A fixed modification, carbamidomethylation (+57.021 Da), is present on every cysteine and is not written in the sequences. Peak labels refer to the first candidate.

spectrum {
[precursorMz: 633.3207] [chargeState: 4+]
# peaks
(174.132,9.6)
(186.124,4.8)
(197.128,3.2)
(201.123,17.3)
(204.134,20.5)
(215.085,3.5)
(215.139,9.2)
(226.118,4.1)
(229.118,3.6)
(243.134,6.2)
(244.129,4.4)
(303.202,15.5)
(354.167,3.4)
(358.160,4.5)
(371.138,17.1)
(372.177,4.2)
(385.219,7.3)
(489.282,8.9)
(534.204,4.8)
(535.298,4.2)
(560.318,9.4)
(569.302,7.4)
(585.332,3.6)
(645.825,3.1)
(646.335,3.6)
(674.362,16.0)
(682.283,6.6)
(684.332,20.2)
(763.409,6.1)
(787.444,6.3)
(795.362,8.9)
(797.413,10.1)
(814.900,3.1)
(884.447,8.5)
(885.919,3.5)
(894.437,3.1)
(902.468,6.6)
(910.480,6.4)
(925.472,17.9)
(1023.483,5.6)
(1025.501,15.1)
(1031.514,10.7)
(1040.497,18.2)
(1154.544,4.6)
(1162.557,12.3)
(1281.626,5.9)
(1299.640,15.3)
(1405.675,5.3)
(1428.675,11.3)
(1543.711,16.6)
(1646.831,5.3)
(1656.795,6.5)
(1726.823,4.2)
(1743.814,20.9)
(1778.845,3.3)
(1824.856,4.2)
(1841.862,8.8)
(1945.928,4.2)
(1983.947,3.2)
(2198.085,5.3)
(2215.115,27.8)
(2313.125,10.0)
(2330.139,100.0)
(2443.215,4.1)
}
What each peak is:
204.134: y2
303.202: y3
489.282: y4
560.318: y5
674.362: y6
787.444: y7
902.468: y8
1031.514: y9
1162.557: y10
645.825: y11^2
1405.675: y12
1646.831: y14
1945.928: y17
2215.115: y19
2330.139: y20
2443.215: y21
201.123: b2
585.332: b5
884.447: b8
814.900: b14^2
1743.814: b15
186.124: y2-H2O
2198.085: y19-NH3
2313.125: y20-NH3
229.118: internal ID
244.129: internal DK
358.160: internal EDI
385.219: internal DLR
Peptide call: SIDLRPSDLQDKMEDINAWVGK [99%]
Calculated monoisotopic mass: 2529.2533 Da | Explained intensity: 55% | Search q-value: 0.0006 | Species: Nematostella vectensis | Residues the ladder does not order: L4-R5, P6-D8, L9-Q10, G21-K22

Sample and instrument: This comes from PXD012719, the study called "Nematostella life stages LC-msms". The analysed material came from Nematostella vectensis. The peptides result from digestion with trypsin. Instrument: Q Exactive. Fragments with a clear isotope pattern were recalculated as singly charged ions.